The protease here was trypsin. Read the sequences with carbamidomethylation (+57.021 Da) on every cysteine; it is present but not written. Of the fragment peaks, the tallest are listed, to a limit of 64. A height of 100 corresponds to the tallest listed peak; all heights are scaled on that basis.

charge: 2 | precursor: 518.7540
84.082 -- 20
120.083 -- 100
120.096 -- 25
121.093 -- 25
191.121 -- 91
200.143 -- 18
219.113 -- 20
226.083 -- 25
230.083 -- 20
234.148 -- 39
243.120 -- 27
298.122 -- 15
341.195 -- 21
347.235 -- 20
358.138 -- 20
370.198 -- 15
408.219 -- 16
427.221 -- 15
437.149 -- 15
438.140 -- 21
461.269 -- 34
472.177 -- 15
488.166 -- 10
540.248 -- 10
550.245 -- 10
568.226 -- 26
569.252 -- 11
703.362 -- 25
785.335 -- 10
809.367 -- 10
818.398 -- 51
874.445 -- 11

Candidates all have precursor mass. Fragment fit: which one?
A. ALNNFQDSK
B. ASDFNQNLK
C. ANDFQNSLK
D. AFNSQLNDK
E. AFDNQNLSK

Pick E, AFDNQNLSK.

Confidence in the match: confident, 99%
Fragment ions: Imm-F = 120.083, a2 = 191.121, y7 = 818.398, y2 = 234.148, y4 = 461.269, y6 = 703.362, b2 = 219.113, y3 = 347.235, DNQ internal = 358.138, DNQN internal = 472.177